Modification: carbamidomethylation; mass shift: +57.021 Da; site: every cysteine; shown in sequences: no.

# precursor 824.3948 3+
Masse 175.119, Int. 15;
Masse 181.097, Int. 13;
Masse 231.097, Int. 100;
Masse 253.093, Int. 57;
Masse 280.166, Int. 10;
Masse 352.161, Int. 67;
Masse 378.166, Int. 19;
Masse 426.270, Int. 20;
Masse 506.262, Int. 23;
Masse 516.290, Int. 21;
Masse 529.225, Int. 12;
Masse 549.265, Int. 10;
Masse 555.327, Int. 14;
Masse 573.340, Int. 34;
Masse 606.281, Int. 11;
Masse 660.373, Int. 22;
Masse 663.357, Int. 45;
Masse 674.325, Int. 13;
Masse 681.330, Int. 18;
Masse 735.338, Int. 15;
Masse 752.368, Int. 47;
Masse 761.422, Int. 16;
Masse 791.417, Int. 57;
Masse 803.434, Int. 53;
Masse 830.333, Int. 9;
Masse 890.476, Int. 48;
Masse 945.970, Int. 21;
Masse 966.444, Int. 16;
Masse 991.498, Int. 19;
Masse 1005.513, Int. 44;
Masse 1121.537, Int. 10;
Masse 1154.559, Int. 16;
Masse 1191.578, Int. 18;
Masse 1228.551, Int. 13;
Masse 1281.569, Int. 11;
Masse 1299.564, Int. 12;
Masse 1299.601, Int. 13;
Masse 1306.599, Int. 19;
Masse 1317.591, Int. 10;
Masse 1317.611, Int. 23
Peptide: APQQQQAPTSQDWDVQFNQVR (confident)
Mods: none; Precursor error: +0.0 ppm; Backbone bonds with an ion: 10 of 20; Source protein: DNA-directed RNA polymerase subunit beta (SMACR_04919, A0A8S8ZQE4); Position in protein: 2-22; Taxon: Sordaria macrospora; Precursor neutral mass: 2470.163 Da; Stretches of unproven order: A1-Q6, P8-Q11, N18-V20
Annotated peaks:
Masse 175.119, Int. 15 "y1";
Masse 181.097, Int. 13 "n/a";
Masse 231.097, Int. 100 "n/a";
Masse 253.093, Int. 57 "n/a";
Masse 280.166, Int. 10 "n/a";
Masse 352.161, Int. 67 "n/a";
Masse 378.166, Int. 19 "n/a";
Masse 426.270, Int. 20 "n/a";
Masse 506.262, Int. 23 "n/a";
Masse 516.290, Int. 21 "y4";
Masse 529.225, Int. 12 "int PTSQD";
Masse 549.265, Int. 10 "n/a";
Masse 555.327, Int. 14 "n/a";
Masse 573.340, Int. 34 "n/a";
Masse 606.281, Int. 11 "n/a";
Masse 660.373, Int. 22 "n/a";
Masse 663.357, Int. 45 "y5";
Masse 674.325, Int. 13 "n/a";
Masse 681.330, Int. 18 "b6";
Masse 735.338, Int. 15 "b7-NH3";
Masse 752.368, Int. 47 "b7";
Masse 761.422, Int. 16 "n/a";
Masse 791.417, Int. 57 "y6";
Masse 803.434, Int. 53 "n/a";
Masse 830.333, Int. 9 "n/a";
Masse 890.476, Int. 48 "y7";
Masse 945.970, Int. 21 "n/a";
Masse 966.444, Int. 16 "n/a";
Masse 991.498, Int. 19 "n/a";
Masse 1005.513, Int. 44 "y8";
Masse 1121.537, Int. 10 "n/a";
Masse 1154.559, Int. 16 "n/a";
Masse 1191.578, Int. 18 "y9";
Masse 1228.551, Int. 13 "n/a";
Masse 1281.569, Int. 11 "n/a";
Masse 1299.564, Int. 12 "n/a";
Masse 1299.601, Int. 13 "n/a";
Masse 1306.599, Int. 19 "y10";
Masse 1317.591, Int. 10 "n/a";
Masse 1317.611, Int. 23 "n/a"

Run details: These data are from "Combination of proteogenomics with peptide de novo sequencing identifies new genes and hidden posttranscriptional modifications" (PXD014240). The sample under study is from Sordaria macrospora. Experimental condition: strain: R19027 (wild type); genotype: wild type; genome: PRJNA391581; material: mycelium; time: 7 days; medium: BMM liquid medium; method: trypsin digestion, pH 8. The protein sample was treated with trypsin for digestion.